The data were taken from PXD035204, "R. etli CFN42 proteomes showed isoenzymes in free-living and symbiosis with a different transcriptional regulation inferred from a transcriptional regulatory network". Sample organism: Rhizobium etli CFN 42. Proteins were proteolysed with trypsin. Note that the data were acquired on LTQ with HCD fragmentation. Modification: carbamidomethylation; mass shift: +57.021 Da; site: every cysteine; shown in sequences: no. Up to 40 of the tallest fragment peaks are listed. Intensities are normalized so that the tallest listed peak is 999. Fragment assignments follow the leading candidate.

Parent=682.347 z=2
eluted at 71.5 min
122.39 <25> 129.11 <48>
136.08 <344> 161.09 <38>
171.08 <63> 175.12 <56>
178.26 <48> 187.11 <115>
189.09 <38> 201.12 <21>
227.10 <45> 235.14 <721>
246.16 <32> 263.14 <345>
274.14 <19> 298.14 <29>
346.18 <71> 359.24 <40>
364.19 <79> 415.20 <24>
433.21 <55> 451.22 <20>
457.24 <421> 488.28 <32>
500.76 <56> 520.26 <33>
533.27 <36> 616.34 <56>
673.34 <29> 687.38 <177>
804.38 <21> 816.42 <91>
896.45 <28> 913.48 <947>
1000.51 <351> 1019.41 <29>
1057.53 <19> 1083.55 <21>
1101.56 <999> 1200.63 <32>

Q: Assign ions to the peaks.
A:
175.12  y1
246.16  y2
359.24  y3
488.28  y4
616.34  y5
687.38  y6
816.42  y7
913.48  y8
457.24  y8++
1000.51  y9
500.76  y9++
1101.56  y10
1200.63  y11
263.14  b2
364.19  b3
451.22  b4
896.45  y8-NH3
1083.55  y10-H2O
346.18  b3-H2O
433.21  b4-H2O
235.14  a2
673.34  p-H2O++
161.09  int. TS-CO
171.08  int. TS-H2O
189.09  int. TS
201.12  int. VT
227.10  int. PE
298.14  int. PEA
136.08  imm(Y)

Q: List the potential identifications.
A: YVTSPEAQELAR
Confidence: very strong

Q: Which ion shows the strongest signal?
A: The peak at m/z 1101.56 is y10: the last 10 residues (TSPEAQELAR), charge 1+.